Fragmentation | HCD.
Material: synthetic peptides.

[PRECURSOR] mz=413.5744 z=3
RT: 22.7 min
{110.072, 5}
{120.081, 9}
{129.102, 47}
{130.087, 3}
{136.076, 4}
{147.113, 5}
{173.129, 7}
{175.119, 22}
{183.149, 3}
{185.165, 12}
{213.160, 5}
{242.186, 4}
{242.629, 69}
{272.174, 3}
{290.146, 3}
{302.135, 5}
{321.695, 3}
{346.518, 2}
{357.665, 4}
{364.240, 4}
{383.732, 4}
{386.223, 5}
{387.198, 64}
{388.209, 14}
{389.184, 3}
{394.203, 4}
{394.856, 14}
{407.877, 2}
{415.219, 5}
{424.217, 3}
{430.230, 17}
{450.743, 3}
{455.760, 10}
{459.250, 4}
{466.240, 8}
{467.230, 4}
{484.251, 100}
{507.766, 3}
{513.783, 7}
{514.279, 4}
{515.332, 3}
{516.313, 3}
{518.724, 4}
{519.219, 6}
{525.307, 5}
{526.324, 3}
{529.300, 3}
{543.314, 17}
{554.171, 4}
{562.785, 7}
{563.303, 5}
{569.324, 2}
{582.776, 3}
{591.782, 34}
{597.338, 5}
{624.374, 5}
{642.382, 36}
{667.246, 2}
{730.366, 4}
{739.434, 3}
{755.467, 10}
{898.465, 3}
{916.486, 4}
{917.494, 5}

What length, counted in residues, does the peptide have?
11 residues.

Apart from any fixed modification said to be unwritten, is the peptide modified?
None to report.

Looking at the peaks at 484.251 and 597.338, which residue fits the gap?
Measured gap 113.087 versus residue mass 113.084: a match to leucine or isoleucine (L/I).

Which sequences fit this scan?
LVKTAELPPDR, probability 99%

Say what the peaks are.
m/z 175.119: y1
m/z 185.165: a2
m/z 213.160: b2
m/z 242.629: y4^2
m/z 290.146: y2
m/z 302.135: int(TAE)
m/z 321.695: b6^2
m/z 387.198: y3
m/z 415.219: int(TAEL)
m/z 430.230: int(KTAE)
m/z 466.240: y4-H2O
m/z 467.230: y4-NH3
m/z 484.251: y4
m/z 513.783: y9^2
m/z 597.338: y5
m/z 624.374: b6-H2O
m/z 642.382: b6
m/z 755.467: b7
m/z 898.465: y8

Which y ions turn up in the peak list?
y1, y2, y3, y4, y5, y8 and y9.

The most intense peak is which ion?
The ion y4 accounts for m/z 484.251: the last 4 residues (PPDR), charge 1+.